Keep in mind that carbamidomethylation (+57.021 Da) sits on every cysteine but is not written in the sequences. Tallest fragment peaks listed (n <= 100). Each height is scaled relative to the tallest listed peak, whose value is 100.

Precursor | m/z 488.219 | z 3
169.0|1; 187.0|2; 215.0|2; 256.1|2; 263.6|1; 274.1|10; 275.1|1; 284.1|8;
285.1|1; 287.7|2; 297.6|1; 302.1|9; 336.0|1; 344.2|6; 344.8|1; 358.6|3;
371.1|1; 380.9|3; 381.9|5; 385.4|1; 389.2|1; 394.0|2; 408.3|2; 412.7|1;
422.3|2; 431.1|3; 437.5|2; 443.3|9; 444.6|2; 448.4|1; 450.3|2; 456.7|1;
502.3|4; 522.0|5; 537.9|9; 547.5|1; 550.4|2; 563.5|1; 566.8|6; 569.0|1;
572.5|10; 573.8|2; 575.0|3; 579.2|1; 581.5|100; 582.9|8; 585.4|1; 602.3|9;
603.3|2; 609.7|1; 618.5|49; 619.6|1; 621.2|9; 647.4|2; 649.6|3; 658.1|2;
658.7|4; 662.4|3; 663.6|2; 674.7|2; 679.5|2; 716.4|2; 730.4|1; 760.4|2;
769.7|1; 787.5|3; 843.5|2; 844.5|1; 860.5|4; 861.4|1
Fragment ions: 716.4 y6, 358.6 y6(2+), 502.3 y8(2+), 537.9 y9(2+), 581.5 y10(2+), 302.1 b2, 284.1 b2-H2O, 274.1 a2, 572.5 b9(2+) or y10-H2O(2+)
Sequence: DWSAWTHMKAET - confident
Modified residues: none
Elemental formula: C65H91N17O20S
Calculated mass: 1461.6347 Da
Matched intensity: 44%
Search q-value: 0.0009
Protein's organism: Schizosaccharomyces pombe
Residues whose order the peaks leave open: D1-W2, W5-T6, H7-T12

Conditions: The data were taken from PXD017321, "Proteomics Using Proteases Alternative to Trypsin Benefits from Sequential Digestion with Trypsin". Sample source (organism): Schizosaccharomyces pombe OY26. Recorded for this sample: strain: oy26; material: whole cell lysate; extract: in-gel digest with AspN. Digested with Asp-N. Acquisition: CID on LTQ Orbitrap Elite. Fragment m/z values are accurate only to about 0.5.